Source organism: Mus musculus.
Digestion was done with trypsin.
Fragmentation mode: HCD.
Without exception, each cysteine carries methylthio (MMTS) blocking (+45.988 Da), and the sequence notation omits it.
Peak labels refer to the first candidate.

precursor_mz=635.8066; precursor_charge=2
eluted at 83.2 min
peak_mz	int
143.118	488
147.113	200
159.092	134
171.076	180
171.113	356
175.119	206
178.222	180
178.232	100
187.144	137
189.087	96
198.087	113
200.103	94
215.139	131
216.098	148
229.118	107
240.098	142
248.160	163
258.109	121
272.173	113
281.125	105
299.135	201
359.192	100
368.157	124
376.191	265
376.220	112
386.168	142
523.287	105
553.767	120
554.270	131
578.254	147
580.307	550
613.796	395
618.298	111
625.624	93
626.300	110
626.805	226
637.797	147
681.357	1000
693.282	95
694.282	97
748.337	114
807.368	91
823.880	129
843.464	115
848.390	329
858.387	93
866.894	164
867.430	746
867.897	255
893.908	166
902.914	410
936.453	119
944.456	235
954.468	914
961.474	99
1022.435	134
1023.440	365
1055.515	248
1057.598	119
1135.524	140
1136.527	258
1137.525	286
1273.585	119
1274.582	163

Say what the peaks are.
y1 +K	147.113
y2 +T	248.160
y3 +Q	376.220
y4 +F	523.287
y5 +G	580.307
y6 +T	681.357
y7 +W	867.430
y8 +S	954.468
y9 +T	1055.515
b3 +AGS	216.098
y3-17	359.192
y8-18	936.453
b3-18	198.087
b4-18	299.135
b5-18	386.168
precursor-18^2	626.805
ST-18 internal	171.076
ST internal	189.087
Imm-W	159.092

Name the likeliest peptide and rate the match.
1. AGSTSWTGFQTK (prob. 99%)
Another precursor seems to contribute: VASGSDLHLTDIDSDSNR, charge 3, m/z 634.63; its peaks: b2 171.113, y1 175.119, y3 376.191, y5 578.254, y6 693.282, y9 1022.435, y10 1135.524